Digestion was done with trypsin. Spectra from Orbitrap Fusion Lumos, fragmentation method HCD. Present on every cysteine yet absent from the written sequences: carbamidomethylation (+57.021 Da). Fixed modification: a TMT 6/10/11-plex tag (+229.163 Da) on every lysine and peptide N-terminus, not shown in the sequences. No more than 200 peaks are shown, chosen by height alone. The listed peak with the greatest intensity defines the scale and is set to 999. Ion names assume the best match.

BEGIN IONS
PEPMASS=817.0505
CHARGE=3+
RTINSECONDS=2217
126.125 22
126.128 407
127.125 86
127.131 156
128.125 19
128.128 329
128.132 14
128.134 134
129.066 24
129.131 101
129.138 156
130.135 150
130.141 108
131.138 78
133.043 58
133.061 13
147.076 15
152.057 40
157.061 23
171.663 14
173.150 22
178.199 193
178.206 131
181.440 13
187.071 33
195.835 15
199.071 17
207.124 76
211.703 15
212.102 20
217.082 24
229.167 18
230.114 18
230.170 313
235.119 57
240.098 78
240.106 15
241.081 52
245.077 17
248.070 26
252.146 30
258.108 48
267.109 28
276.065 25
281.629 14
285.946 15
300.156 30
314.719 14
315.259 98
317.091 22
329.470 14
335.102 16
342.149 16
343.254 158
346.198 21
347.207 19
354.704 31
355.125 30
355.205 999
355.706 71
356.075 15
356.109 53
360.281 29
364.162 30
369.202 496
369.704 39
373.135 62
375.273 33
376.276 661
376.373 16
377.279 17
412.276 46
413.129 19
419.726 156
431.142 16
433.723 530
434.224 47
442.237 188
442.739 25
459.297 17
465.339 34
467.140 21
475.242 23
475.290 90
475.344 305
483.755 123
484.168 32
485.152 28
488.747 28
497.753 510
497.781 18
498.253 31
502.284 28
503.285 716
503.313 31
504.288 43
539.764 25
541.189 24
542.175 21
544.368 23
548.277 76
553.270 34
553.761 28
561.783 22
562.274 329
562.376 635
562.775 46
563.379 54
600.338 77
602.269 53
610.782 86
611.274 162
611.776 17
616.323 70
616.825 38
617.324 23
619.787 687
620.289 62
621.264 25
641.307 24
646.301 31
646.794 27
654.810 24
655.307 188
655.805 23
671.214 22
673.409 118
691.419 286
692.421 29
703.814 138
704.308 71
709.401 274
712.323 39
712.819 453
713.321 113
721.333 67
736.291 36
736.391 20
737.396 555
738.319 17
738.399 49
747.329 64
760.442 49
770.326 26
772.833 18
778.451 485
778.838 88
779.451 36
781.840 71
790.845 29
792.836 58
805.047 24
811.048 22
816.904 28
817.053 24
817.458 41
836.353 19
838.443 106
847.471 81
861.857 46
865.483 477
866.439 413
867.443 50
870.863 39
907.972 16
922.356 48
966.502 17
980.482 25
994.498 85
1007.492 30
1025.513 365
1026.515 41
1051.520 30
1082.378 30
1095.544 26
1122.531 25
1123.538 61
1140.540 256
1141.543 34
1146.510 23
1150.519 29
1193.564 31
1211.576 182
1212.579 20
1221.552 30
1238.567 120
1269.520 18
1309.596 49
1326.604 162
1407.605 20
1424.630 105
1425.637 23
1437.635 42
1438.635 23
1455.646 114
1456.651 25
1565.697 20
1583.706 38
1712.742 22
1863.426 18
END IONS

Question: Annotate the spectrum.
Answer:
mz,ion
126.125,reporter ion
126.128,reporter ion
127.125,reporter ion
127.131,reporter ion
128.125,reporter ion
128.128,reporter ion
128.132,reporter ion
128.134,reporter ion
129.131,reporter ion
129.138,reporter ion
130.135,reporter ion
130.141,reporter ion
131.138,reporter ion
133.043,C(cam) immonium
187.071,DA internal
199.071,SE-H2O internal
207.124,PH-CO internal
217.082,SE internal
230.114,EQ-CO internal
230.170,intact tag
235.119,PH internal
240.098,EQ-H2O internal
245.077,ED internal
248.070,CS internal
258.108,EQ internal
267.109,HE internal
276.065,DC internal
315.259,a1
317.091,CSS-H2O internal
335.102,CSS internal
343.254,b1
355.125,QED-H2O internal
364.162,PHE internal
369.202,b4^2+
369.704,b4^2+ isotope
373.135,QED internal
376.276,y1
377.279,y1 isotope
431.142,EDAD internal
433.723,b5^2+
434.224,b5^2+ isotope
475.290,a2
475.344,y2
488.747,b6-H2O^2+
497.753,b6^2+
498.253,b6^2+ isotope
503.285,b2
504.288,b2 isotope
544.368,y3-H2O
553.270,b7-H2O^2+
553.761,b7-NH3^2+
562.274,b7^2+
562.376,y3
562.775,b7^2+ isotope
563.379,y3 isotope
600.338,b3
610.782,b8-H2O^2+
611.274,b8-NH3^2+
611.776,b8-NH3^2+ isotope
619.787,b8^2+
620.289,b8^2+ isotope
621.264,PHEQE internal
646.301,b9-H2O^2+
646.794,b9-NH3^2+
655.307,b9^2+
655.805,b9^2+ isotope
673.409,y4-H2O
691.419,y4
692.421,y4 isotope
703.814,b10-H2O^2+
709.401,a4
712.819,b10^2+
713.321,b10^2+ isotope
736.291,PHEQED internal
737.396,b4
738.399,b4 isotope
760.442,y5-H2O
778.451,y5
779.451,y5 isotope
792.836,b11^2+
811.048,prec-H2O^3+
817.053,prec^3+
836.353,b12^2+
838.443,a5
847.471,y6-H2O
865.483,y6
866.439,b5
867.443,b5 isotope
870.863,b13-H2O^2+
966.502,a6
994.498,b6
1025.513,y7
1026.515,y7 isotope
1095.544,a7
1122.531,y8-H2O
1123.538,b7
1140.540,y8
1141.543,y8 isotope
1193.564,y9-H2O
1211.576,y9
1212.579,y9 isotope
1238.567,b8
1309.596,b9
1326.604,y10
1407.605,b10-NH3
1424.630,b10
1425.637,b10 isotope
1437.635,y11-H2O
1438.635,y11-H2O isotope
1455.646,y11
1456.651,y11 isotope
1565.697,y12-H2O
1583.706,y12
1712.742,y13

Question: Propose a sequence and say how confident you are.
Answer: LCPHEQEDADCSSESVK
Estimated confidence: near certain, 99%